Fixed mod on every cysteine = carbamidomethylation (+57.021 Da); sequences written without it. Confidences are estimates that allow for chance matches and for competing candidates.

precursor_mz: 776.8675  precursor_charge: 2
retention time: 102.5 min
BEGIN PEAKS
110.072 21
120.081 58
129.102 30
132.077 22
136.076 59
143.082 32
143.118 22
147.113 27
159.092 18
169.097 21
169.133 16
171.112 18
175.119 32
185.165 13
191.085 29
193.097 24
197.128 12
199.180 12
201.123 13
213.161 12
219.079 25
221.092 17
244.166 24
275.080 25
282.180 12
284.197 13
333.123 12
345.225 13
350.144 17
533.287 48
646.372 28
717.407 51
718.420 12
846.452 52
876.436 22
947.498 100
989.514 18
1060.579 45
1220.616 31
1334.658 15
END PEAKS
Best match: SMNCLTEALGMGLR (prob. 99%)
Modified residues: only the fixed ones
Molecular formula: C62H109N19O21S3
Calculated monoisotopic mass: 1551.7208 Da
Error: -0.2 ppm
Observed mass: 1551.720 Da
Specificity: one end was not made by the enzyme
Order not fixed by the main ion series: S1-M2, G10-M11, G12-L13
Interpreted peaks:
143.118 int(LG-CO)
171.112 int(LG)
175.119 y1
191.085 a2
219.079 b2
275.080 int(NC)
333.123 b3
345.225 y3
533.287 y5
646.372 y6
717.407 y7
846.452 y8
947.498 y9
1060.579 y10
1220.616 y11
1334.658 y12

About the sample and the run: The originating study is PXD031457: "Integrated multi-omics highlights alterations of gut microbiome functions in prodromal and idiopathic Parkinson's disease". Digestion was done with trypsin. The experiment used Q Exactive HF as its mass spectrometer.